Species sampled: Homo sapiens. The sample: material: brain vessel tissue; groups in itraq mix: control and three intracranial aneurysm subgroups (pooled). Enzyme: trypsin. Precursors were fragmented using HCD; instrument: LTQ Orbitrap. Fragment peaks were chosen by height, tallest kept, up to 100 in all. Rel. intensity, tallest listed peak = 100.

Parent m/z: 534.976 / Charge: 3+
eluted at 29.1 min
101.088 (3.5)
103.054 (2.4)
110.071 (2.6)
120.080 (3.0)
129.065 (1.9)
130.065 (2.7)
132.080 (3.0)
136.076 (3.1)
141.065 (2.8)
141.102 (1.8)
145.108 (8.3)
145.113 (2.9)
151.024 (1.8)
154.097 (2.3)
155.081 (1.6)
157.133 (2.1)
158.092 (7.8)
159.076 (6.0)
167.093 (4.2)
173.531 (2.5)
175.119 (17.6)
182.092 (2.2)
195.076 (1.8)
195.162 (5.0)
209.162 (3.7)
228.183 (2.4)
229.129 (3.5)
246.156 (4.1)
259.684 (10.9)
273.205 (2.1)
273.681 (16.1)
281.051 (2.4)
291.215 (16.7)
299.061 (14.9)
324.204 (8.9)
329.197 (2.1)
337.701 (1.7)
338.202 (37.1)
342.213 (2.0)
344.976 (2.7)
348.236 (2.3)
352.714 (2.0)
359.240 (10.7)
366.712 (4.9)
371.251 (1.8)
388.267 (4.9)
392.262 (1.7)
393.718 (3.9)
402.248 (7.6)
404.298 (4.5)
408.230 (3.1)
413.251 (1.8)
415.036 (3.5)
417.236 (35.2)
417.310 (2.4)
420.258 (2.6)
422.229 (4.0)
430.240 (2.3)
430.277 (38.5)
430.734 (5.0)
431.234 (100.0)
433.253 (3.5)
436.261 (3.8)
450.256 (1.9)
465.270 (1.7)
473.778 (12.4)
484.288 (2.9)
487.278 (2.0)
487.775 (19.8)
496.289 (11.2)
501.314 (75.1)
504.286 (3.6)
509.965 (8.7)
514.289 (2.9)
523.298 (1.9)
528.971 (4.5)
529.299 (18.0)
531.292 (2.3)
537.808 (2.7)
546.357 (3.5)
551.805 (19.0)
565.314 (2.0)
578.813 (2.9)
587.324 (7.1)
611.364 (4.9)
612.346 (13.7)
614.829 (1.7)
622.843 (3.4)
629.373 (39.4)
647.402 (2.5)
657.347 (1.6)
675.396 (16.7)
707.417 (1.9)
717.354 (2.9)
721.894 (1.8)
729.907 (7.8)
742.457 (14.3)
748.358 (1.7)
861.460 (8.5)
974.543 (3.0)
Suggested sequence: (itraq4)-K(itraq4)EEE(cam)LQAALAR
How sure: fair, 75%
Not ruled out: -
Observed mass: 1601.906 Da
Fragment ions:
175.119: y1
246.156: y2
359.240: y3
430.277: y4
501.314: y5
629.373: y6
742.457: y7
417.310: b1
546.357: b2
273.681: b2(2+)
675.396: b3
338.202: b3(2+)
861.460: b4
431.234: b4(2+)
974.543: b5
487.775: b5(2+)
551.805: b6(2+)
587.324: b7(2+)
622.843: b8(2+)
158.092: y1-NH3
229.129: y2-NH3
342.213: y3-NH3
413.251: y4-NH3
484.288: y5-NH3
612.346: y6-NH3
329.197: b3-H2O(2+)
422.229: b4-H2O(2+)
578.813: b7-NH3(2+)
647.402: a3
528.971: precursor-H2O(3+)
529.299: precursor-NH3(3+)